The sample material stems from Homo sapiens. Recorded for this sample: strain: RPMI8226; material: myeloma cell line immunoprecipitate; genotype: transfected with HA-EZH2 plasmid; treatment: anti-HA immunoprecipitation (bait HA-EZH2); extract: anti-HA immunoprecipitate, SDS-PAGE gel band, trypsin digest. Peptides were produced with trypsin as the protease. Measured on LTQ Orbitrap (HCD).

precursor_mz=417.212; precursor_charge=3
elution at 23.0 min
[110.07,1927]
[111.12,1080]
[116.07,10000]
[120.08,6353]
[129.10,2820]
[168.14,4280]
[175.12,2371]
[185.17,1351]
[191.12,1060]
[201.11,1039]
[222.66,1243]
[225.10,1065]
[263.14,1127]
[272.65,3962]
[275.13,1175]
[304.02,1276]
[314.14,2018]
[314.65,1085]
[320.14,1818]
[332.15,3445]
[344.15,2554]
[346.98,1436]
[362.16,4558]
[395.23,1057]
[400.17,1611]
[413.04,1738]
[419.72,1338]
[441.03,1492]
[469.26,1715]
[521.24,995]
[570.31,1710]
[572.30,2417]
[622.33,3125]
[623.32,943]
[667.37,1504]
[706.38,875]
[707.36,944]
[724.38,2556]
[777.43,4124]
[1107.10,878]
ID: HHGPPGPTFFR
Confidence: 99%
Not ruled out: -
PTMs: none | Molecular formula: C59H80N18O13 | Explained intensity: 30% | Protein match: Leucine zipper putative tumor suppressor 2 (LZTS2, Q9BRK4) | Protein's organism: Homo sapiens
Assigned peaks:
[110.07,1927] <H immonium>
[111.12,1080] <unknown>
[116.07,10000] <unknown>
[120.08,6353] <F immonium>
[129.10,2820] <unknown>
[168.14,4280] <unknown>
[175.12,2371] <y1>
[185.17,1351] <unknown>
[191.12,1060] <unknown>
[201.11,1039] <unknown>
[222.66,1243] <unknown>
[225.10,1065] <unknown>
[263.14,1127] <unknown>
[272.65,3962] <unknown>
[275.13,1175] <b2>
[304.02,1276] <unknown>
[314.14,2018] <b3-H2O>
[314.65,1085] <unknown>
[320.14,1818] <unknown>
[332.15,3445] <b3>
[344.15,2554] <unknown>
[346.98,1436] <unknown>
[362.16,4558] <unknown>
[395.23,1057] <unknown>
[400.17,1611] <unknown>
[413.04,1738] <unknown>
[419.72,1338] <unknown>
[441.03,1492] <unknown>
[469.26,1715] <y3>
[521.24,995] <unknown>
[570.31,1710] <y4>
[572.30,2417] <unknown>
[622.33,3125] <unknown>
[623.32,943] <unknown>
[667.37,1504] <y5>
[706.38,875] <y6-H2O>
[707.36,944] <y6-NH3>
[724.38,2556] <y6>
[777.43,4124] <unknown>
[1107.10,878] <unknown>